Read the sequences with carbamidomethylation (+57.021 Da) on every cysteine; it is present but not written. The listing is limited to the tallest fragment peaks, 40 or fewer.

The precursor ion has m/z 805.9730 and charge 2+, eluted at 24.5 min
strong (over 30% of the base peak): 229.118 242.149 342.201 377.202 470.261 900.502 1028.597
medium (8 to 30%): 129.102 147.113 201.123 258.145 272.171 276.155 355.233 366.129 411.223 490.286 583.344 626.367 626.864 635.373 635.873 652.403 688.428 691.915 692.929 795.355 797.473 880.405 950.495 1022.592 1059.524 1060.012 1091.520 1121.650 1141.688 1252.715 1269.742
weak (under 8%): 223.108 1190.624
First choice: DIIQLKPDVVITEK
Estimated probability: 99%
PTMs: none
Molecular formula: C73H127N17O23
Precursor error: +1.5 ppm
Share of listed intensity explained: 80%
Cleavages seen: 11 of 13
Source protein: T-complex protein 1 subunit gamma (CCT3, P49368)
Location: 281-294
Residues whose order the peaks leave open: D1-I2, P7-D8
Peak labels: y1 = 147.113 | y2 = 276.155 | y3 = 377.202 | y4 = 490.286 | y6 = 688.428 | y8 = 900.502 | y9 = 1028.597 | y10 = 1141.688 | y11 = 1269.742 | y11++ = 635.373 | y12++ = 691.915 | b2 = 229.118 | b3 = 342.201 | b4 = 470.261 | b5 = 583.344 | b9 = 1022.592 | b10 = 1121.650 | y1-H2O = 129.102 | y2-H2O = 258.145 | y11-NH3 = 1252.715 | y11-H2O++ = 626.367 | y11-NH3++ = 626.864 | a2 = 201.123 | int. IQ = 242.149 | int. IIQ = 355.233 | int. PDVV = 411.223 | y11++ M+1 = 635.873

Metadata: This one is from Homo sapiens. Recorded for this sample: run type: fraction series; strain: HEK293; material: cells; fraction: 08. Which fragmentation method? HCD.